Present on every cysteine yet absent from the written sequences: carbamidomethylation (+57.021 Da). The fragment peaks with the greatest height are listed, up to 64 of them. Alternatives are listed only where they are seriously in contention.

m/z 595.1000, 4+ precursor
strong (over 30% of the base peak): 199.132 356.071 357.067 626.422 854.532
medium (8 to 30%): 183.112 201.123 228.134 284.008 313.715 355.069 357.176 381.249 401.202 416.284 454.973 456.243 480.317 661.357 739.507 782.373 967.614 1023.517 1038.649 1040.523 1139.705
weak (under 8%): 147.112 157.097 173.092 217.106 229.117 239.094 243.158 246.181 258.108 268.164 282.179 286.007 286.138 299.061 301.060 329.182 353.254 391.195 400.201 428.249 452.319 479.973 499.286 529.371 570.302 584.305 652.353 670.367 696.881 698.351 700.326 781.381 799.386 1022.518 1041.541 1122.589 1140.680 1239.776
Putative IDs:
1. VGEAVQNTLGAVVTAIDIPLGLVK	near certain
Elemental formula: C107H185N27O33
Calculated monoisotopic mass: 2376.3628 Da
Error: +3.4 ppm
Bonds covered: 18 of 23
From protein: Zinc finger FYVE domain-containing protein 1 (ZFYVE1, Q9HBF4)
Residues: 681-704
Protein's organism: Homo sapiens
Residues whose order the peaks leave open: V1-G2, L9-A11, G21-L22
Peak annotations: y1 = 147.112; b2 = 157.097; TA internal = 173.092; VT-H2O internal = 183.112; VT internal = 201.123; VQ internal = 228.134; ID internal = 229.117; y2 = 246.181; GEA internal = 258.108; PLG internal = 268.164; b3 = 286.138; y6++ = 313.715; a4 = 329.182; b4 = 357.176; IPLG internal = 381.249; TAID internal = 401.202; y4 = 416.284; a5 = 428.249; b5 = 456.243; PLGLV internal = 480.317; y5 = 529.371; b6 = 584.305; y6 = 626.422; b7 = 698.351; y7 = 739.507; b8-H2O = 781.381; b8-NH3 = 782.373; b8 = 799.386; y8 = 854.532; y9 = 967.614; b11-H2O = 1022.518; b11-NH3 = 1023.517; y10 = 1038.649; b11 = 1040.523; b12-NH3 = 1122.589; y11 = 1139.705

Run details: The sample under study is from Homo sapiens. The enzyme used for digestion was trypsin. Method used for fragmentation: HCD.